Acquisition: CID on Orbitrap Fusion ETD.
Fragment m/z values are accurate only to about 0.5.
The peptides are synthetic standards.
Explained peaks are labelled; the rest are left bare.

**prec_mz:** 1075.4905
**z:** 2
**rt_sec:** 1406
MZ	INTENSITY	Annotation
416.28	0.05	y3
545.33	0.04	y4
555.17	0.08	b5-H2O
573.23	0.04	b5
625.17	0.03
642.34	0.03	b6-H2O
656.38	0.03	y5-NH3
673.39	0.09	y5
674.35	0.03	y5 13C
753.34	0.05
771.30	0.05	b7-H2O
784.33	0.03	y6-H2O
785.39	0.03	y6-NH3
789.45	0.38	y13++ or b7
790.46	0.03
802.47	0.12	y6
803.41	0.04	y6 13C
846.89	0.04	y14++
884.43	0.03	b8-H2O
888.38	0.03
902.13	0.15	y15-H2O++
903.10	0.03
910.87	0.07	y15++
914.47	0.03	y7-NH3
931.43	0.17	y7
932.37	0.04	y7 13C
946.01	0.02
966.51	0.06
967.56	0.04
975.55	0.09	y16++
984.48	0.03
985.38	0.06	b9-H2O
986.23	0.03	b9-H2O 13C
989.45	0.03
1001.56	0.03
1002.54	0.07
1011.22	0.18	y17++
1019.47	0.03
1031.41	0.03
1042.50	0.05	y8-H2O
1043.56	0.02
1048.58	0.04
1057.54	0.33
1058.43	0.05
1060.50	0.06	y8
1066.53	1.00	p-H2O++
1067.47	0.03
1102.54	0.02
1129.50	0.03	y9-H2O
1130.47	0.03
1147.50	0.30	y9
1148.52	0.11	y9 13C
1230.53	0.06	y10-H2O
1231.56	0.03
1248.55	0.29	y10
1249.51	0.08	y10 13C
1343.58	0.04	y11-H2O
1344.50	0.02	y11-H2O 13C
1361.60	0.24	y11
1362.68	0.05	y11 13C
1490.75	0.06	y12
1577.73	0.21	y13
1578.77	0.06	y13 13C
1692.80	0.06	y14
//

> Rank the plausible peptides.
EAEQDSELTSEEEQERLK
Confidence: secure
Alternative assignments: none

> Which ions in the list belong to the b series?
b5.

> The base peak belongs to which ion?
At m/z 1066.53 the ion is p-H2O++, which denotes the whole peptide after loss of water.

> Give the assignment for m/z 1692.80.
Ion y14 is the peak at m/z 1692.80: the last 14 residues (DSELTSEEEQERLK), charge 1+.